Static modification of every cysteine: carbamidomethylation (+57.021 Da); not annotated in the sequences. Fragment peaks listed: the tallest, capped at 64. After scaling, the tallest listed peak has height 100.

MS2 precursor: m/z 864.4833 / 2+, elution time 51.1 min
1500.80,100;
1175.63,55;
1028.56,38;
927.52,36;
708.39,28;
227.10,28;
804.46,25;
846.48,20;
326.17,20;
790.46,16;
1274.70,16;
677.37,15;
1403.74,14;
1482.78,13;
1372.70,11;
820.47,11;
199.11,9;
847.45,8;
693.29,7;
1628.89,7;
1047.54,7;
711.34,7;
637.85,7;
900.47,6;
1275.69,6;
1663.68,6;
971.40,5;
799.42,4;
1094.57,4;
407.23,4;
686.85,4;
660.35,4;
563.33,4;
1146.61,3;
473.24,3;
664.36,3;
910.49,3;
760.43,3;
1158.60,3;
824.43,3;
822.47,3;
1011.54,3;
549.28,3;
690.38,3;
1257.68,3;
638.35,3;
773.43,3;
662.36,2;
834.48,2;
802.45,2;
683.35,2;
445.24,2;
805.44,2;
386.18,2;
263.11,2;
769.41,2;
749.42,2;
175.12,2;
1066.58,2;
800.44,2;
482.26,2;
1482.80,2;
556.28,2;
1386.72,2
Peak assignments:
- 199.11: int(PE-CO)
- 227.10: int(PE)
- 326.17: int(PEV)
- 386.18: int(FTH)
- 407.23: y3
- 473.24: int(PEVF)
- 563.33: y4
- 637.85: y10 2+
- 660.35: y5-NH3
- 677.37: y5
- 711.34: int(PEVFTH)
- 773.43: y6-NH3
- 790.46: y6
- 910.49: y7-NH3
- 927.52: y7
- 1011.54: y8-NH3
- 1028.56: y8
- 1158.60: y9-NH3
- 1175.63: y9
- 1257.68: y10-NH3
- 1274.70: y10
- 1386.72: y11-NH3
- 1403.74: y11
- 1482.78: y12-H2O
- 1500.80: y12
- 1628.89: y13
Assignment: VKPEVFTHINRPYK
Estimated confidence: very high, 99%
Modifications: none
Monoisotopic mass: 1726.9519 Da
Precursor error: +0.1 ppm
Bond coverage: 11 of 13
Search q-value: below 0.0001
Protein: Uncharacterized protein (g.15095, A0A1B6FW22)

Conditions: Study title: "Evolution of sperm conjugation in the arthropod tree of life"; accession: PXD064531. Digestion enzyme: trypsin. For these measurements the instrument was Orbitrap Fusion Lumos.